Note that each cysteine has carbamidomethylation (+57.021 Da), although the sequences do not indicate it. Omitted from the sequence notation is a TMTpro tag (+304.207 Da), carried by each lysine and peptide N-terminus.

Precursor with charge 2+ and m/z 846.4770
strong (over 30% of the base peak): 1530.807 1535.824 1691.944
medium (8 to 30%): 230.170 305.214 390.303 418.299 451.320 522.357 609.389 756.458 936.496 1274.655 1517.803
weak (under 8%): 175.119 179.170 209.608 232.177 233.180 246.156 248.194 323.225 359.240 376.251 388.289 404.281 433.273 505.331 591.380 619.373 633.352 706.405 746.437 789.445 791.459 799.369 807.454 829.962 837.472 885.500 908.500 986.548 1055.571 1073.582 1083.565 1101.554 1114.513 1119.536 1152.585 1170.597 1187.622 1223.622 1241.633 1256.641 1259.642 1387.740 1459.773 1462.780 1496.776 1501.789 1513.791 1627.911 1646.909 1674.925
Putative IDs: {"ISNSTEFSAK": 0.99}
Modified residues: only the fixed ones
Chemical formula: C62[13C]14H124N14[15N]4O24
Monoisotopic mass: 1690.9387 Da
Intensity explained: 59%
Protein match: PH and SEC7 domain-containing protein 3-like (LOC103056860, A0A9F2Q3X5)
Location: 41-50
Organism: Python bivittatus
Precursor neutral mass: 1690.939 Da
Interpreted peaks: 305.214: cleaved tag, 390.303: a1+, 418.299: b1+, 451.320: y1+, 505.331: b2+, 522.357: y2+, 591.380: a3+, 609.389: y3+, 619.373: b3+, 706.405: b4+, 756.458: y4+, 789.445: b5-H2O+, 807.454: b5+, 837.472: p-H2O++, 885.500: y5+, 908.500: a6+, 936.496: b6+, 986.548: y6+, 1055.571: y7-H2O+, 1073.582: y7+, 1083.565: b7+, 1152.585: b8-H2O+, 1170.597: b8+, 1187.622: y8+, 1223.622: b9-H2O+, 1241.633: b9+, 1256.641: y9-H2O+, 1274.655: y9+, 1691.944: p+

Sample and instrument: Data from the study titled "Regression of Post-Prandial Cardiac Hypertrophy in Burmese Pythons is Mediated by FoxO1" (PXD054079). Sample organism: Python bivittatus. Proteins were proteolysed with trypsin. Source instrument: Q Exactive HF-X. Charge deconvolution was applied to those fragments whose charge was readable.